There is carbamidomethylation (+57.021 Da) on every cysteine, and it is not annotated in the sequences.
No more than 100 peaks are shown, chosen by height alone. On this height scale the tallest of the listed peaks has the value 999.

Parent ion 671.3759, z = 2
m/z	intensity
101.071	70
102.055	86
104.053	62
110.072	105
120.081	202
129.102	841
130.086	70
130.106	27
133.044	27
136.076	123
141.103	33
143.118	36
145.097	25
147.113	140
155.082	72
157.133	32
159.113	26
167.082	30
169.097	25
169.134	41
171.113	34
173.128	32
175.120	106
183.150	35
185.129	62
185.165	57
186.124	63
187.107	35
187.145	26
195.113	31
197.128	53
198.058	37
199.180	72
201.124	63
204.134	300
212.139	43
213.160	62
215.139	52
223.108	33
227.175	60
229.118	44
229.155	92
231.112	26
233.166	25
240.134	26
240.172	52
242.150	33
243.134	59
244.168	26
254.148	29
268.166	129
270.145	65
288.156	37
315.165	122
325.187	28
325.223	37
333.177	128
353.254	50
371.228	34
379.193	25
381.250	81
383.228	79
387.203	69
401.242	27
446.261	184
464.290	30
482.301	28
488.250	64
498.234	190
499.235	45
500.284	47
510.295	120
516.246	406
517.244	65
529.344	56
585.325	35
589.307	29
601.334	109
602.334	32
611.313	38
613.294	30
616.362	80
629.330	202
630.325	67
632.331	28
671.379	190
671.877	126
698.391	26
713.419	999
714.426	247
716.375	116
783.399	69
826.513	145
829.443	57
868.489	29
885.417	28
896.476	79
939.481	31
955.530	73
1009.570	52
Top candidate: [-17.0265]-QFKEIPGILEGK 0.99
Mods: cyclisation to pyroglutamate on the N-terminus
Formula: C63H100N14O18
Precursor error: +2.4 ppm
Backbone bonds with an ion: 9 of 11
Taxon: Anaerostipes caccae
Precursor neutral mass: 1340.737 Da
Identified fragments:
immonium Q 101.07
immonium E 102.06
immonium F 120.08
y(1)-H2O 129.10
y(1)-NH3 130.09
y(1)-H2O isotope 130.11
internal GI-CO 143.12
y(1) 147.11
internal PG 155.08
internal GI 171.11
y(2)-H2O 186.12
y(2)-NH3 187.11
internal IL-CO 199.18
y(2) 204.13
internal EI-CO 215.14
internal IL 227.18
a(2) 231.11
internal EI 243.13
internal IPG 268.17
y(3)-H2O 315.17
y(3) 333.18
internal KEI 371.23
internal IPGI 381.25
b(3) 387.20
y(4) 446.26
a(4) 488.25
b(4)-H2O 498.23
b(4)-H2O isotope 499.24
internal PGILE 510.30
b(4) 516.25
a(5) 601.33
a(5) isotope 602.33
b(5)-H2O 611.31
y(6) 616.36
b(5) 629.33
prec(2+) 671.38
prec(2+) isotope 671.88
y(7) 713.42
y(7) isotope 714.43
b(7) 783.40
y(8) 826.51
b(9) 1009.57

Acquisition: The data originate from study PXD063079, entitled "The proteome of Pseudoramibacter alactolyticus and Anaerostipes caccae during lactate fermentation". The study covers Anaerostipes caccae and Pseudoramibacter alactolyticus. Recorded for this sample: material: cells; time: mid-exponential phase. The digesting enzyme was trypsin. For these measurements the instrument was Q Exactive and fragmentation was done by HCD.